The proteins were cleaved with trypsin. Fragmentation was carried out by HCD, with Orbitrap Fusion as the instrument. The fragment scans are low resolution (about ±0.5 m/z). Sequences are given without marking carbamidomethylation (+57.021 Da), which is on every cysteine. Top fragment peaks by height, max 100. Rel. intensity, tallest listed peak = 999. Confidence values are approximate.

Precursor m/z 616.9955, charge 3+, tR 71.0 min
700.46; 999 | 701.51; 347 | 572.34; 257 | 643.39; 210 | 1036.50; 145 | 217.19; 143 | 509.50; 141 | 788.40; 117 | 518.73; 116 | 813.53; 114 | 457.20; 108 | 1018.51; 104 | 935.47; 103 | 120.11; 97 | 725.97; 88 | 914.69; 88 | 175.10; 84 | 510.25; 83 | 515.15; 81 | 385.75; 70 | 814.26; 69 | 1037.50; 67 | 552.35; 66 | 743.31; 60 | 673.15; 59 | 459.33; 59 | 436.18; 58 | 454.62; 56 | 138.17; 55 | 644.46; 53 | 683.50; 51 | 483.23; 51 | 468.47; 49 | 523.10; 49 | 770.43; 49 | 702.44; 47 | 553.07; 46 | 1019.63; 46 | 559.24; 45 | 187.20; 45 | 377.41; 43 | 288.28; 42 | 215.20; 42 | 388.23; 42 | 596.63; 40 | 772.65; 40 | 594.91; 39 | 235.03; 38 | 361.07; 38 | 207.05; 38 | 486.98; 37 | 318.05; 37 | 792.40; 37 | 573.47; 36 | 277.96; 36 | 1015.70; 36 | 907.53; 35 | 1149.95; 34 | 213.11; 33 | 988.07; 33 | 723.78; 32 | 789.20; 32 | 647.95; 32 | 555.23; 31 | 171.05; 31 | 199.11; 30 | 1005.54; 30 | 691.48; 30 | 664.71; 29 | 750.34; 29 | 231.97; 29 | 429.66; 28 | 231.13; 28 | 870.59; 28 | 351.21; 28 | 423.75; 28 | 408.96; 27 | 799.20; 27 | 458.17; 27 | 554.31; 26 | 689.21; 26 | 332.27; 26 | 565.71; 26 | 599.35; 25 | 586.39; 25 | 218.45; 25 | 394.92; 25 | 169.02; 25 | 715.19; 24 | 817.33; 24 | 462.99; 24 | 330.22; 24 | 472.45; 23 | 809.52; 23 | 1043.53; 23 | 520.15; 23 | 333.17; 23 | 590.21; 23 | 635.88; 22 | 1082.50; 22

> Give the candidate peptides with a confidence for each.
DRGQPFSFTIGAGQVIR (99%)

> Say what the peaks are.
700.46  y7
701.51  y7 13C
572.34  y5
643.39  y6
1036.50  b9
788.40  b7
518.73  b9^2
813.53  y8
457.20  b4
1018.51  b9-18
935.47  b8
120.11  immonium F
914.69  y9
175.10  y1
1037.50  b9 13C
644.46  y6 13C
1019.63  b9-18 13C
288.28  y2
573.47  y5 13C
789.20  b7 13C
458.17  b4 13C

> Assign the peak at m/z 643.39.
For m/z 643.39, the assignment is y6: the last 6 residues (AGQVIR), charge 1+.